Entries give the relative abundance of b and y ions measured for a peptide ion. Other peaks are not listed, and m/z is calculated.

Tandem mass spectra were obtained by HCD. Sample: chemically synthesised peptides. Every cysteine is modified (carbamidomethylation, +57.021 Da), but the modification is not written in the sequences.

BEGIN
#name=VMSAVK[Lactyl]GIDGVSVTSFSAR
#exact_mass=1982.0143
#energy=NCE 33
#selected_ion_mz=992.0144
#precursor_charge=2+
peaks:
1295.659 (999) (y13)
1010.527 (616) (y10)
1125.553 (583) (y11)
1495.775 (493) (y14)
854.437 (310) (y8)
389.185 (210) (b4)
668.336 (165) (y6)
175.119 (156) (y1)
1238.638 (148) (y12)
231.116 (147) (b2)
1594.844 (119) (y15)
567.289 (83) (y5)
480.257 (79) (y4)
318.148 (76) (b3)
767.405 (71) (y7)
333.188 (59) (y3)
488.254 (54) (b5)
953.505 (54) (y9)
END

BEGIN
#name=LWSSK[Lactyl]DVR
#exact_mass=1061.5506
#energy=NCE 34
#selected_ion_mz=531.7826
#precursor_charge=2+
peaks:
763.394 (999) (y6)
274.187 (308) (y2)
949.474 (162) (y7)
175.119 (137) (y1)
676.362 (125) (y5)
300.171 (107) (b2)
389.214 (35) (y3)
589.330 (33) (y4)
295.169 (6) (y4++)
338.685 (5) (y5++)
END

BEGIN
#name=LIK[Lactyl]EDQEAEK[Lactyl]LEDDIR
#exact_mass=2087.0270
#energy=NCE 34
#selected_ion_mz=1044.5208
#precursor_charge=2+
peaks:
288.203 (999) (y2)
1160.579 (545) (y9)
175.119 (474) (y1)
1532.708 (390) (y12)
960.500 (376) (y7)
1661.750 (315) (y13)
760.384 (271) (y6)
1289.622 (259) (y10)
427.292 (250) (b3)
1089.542 (236) (y8)
647.299 (227) (y5)
1417.681 (205) (y11)
518.257 (146) (y4)
403.230 (145) (y3)
1861.866 (135) (y14)
END

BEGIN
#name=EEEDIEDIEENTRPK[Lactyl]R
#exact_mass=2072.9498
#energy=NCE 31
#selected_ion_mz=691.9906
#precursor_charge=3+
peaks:
729.863 (999) (y11++)
175.119 (521) (y1)
908.440 (483) (y14++)
259.092 (382) (b2)
628.389 (333) (y4)
786.405 (318) (y12++)
843.918 (309) (y13++)
607.828 (246) (y9++)
665.341 (218) (y10++)
551.286 (141) (y8++)
486.765 (108) (y7++)
860.316 (53) (b7)
616.246 (48) (b5)
472.288 (36) (y3)
422.243 (34) (y6++)
314.698 (30) (y4++)
503.162 (27) (b4)
972.961 (22) (y15++)
745.289 (11) (b6)
365.222 (9) (y5++)
950.426 (9) (b15++)
1329.676 (4) (y10)
END

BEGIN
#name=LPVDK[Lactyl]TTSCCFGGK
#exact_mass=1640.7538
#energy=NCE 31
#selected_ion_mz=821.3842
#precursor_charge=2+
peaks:
211.144 (999) (b2)
261.156 (791) (y3)
147.113 (641) (y1)
408.224 (379) (y4)
1332.556 (356) (y11)
425.239 (282) (b4)
310.213 (233) (b3)
726.403 (52) (b6)
204.134 (36) (y2)
END

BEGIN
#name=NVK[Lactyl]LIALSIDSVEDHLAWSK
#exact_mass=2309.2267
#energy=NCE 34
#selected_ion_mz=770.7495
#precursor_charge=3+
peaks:
414.235 (999) (b3)
1286.601 (490) (y11)
1486.717 (330) (y13)
234.145 (322) (y2)
985.474 (285) (y8)
741.404 (270) (y6)
1171.574 (261) (y10)
420.224 (221) (y3)
491.261 (217) (y4)
214.119 (203) (b2)
1399.685 (177) (y12)
527.319 (174) (b4)
856.431 (152) (y7)
147.113 (134) (y1)
604.345 (131) (y5)
1084.542 (128) (y9)
743.862 (125) (y13++)
1670.838 (107) (y15)
1599.801 (98) (y14)
835.923 (90) (y15++)
643.804 (83) (y11++)
800.404 (68) (y14++)
711.440 (63) (b6)
586.291 (48) (y10++)
640.403 (43) (b5)
892.465 (40) (y16++)
700.346 (29) (y12++)
371.206 (17) (y6++)
END

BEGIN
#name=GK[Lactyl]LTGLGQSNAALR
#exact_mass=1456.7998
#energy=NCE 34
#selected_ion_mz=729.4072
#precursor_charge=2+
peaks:
258.145 (999) (b2)
1087.585 (958) (y11)
816.432 (956) (y8)
986.538 (676) (y10)
175.119 (547) (y1)
1200.670 (463) (y12)
759.411 (178) (y7)
929.516 (177) (y9)
371.229 (175) (b3)
631.352 (149) (y6)
288.203 (122) (y2)
472.277 (57) (b4)
END

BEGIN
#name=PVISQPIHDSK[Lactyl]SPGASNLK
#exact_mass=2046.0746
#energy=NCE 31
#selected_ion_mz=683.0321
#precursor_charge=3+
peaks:
197.128 (999) (b2)
925.984 (566) (y17++)
761.897 (470) (y14++)
773.415 (370) (y8)
686.383 (349) (y7)
869.442 (304) (y16++)
147.113 (174) (y1)
656.828 (158) (y12++)
975.518 (150) (y18++)
310.213 (109) (b3)
1060.563 (99) (y10)
1175.590 (97) (y11)
397.245 (91) (b4)
1312.649 (73) (y12)
374.240 (73) (y3)
260.197 (64) (y2)
525.303 (57) (b5)
461.272 (55) (y4)
537.783 (54) (b10++)
589.330 (47) (y6)
494.267 (41) (b9++)
735.440 (30) (b7)
973.531 (30) (y9)
825.926 (29) (y15++)
713.370 (27) (y13++)
758.394 (26) (b14++)
1522.786 (23) (y14)
532.309 (21) (y5)
622.356 (20) (b6)
436.753 (16) (b8++)
729.883 (11) (b13++)
1274.674 (10) (b11)
872.499 (9) (b8)
343.695 (3) (y7++)
END

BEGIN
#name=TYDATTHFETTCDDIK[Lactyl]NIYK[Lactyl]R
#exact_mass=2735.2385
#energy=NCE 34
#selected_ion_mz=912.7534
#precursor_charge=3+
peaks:
765.425 (999) (y5)
965.541 (900) (y6)
538.298 (668) (y3)
175.119 (359) (y1)
651.382 (278) (y4)
375.235 (236) (y2)
1066.448 (216) (b9)
1078.625 (171) (y7)
1193.652 (150) (y8)
1308.679 (149) (y9)
380.145 (138) (b3)
265.118 (130) (b2)
790.337 (128) (b7)
1167.495 (101) (b10)
937.405 (95) (b8)
1268.543 (51) (b11)
483.274 (49) (y6++)
451.182 (27) (b4)
552.230 (17) (b5)
539.816 (12) (y7++)
END

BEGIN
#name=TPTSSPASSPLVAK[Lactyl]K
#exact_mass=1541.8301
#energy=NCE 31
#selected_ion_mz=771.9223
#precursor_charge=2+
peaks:
1069.625 (999) (y10)
147.113 (523) (y1)
199.108 (440) (b2)
418.266 (318) (y3)
901.535 (219) (y8)
347.229 (208) (y2)
1243.689 (203) (y12)
721.398 (192) (y14++)
300.155 (187) (b3)
972.572 (172) (y9)
387.187 (152) (b4)
535.316 (133) (y10++)
1344.737 (90) (y13)
1156.657 (79) (y11)
814.503 (55) (y7)
1026.510 (43) (b11)
517.334 (43) (y4)
729.341 (39) (b8)
816.373 (26) (b9)
642.309 (26) (b7)
1125.579 (19) (b12)
1196.616 (13) (b13)
630.419 (10) (y5)
END

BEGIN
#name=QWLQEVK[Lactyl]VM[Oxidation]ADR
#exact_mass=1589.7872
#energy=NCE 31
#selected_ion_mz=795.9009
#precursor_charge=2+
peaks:
175.119 (999) (y1)
315.145 (819) (b2)
807.403 (634) (y6)
1163.573 (582) (y9)
428.229 (577) (b3)
1035.514 (497) (y8)
1276.657 (448) (y10)
906.471 (422) (y7)
508.218 (378) (y4)
607.287 (365) (y5)
361.183 (295) (y3)
290.146 (242) (y2)
685.330 (130) (b5)
518.261 (98) (y8++)
404.205 (96) (y6++)
582.290 (74) (y9++)
556.288 (73) (b4)
453.739 (41) (y7++)
784.399 (25) (b6)
1301.656 (13) (b10)
END

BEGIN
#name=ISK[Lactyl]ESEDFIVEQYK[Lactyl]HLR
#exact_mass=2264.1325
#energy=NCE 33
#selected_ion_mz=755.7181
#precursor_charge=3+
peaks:
1144.611 (999) (y8)
1045.542 (849) (y7)
916.500 (427) (y6)
175.119 (384) (y1)
788.441 (353) (y5)
425.262 (314) (y3)
1257.695 (292) (y9)
1076.531 (279) (y16++)
625.378 (256) (y4)
288.203 (188) (y2)
932.957 (188) (y14++)
201.123 (178) (b2)
760.399 (173) (y11++)
868.436 (160) (y13++)
1404.763 (124) (y10)
572.809 (116) (y8++)
1519.790 (112) (y11)
401.239 (94) (b3)
1008.452 (92) (b8)
629.351 (71) (y9++)
861.384 (70) (b7)
530.282 (59) (b4)
523.275 (55) (y7++)
1735.865 (53) (y13)
702.885 (48) (y10++)
1648.833 (44) (y12)
824.920 (42) (y12++)
1033.016 (31) (y15++)
1121.536 (30) (b9)
1864.908 (30) (y14)
431.195 (26) (b7++)
458.754 (26) (y6++)
313.193 (24) (y4++)
END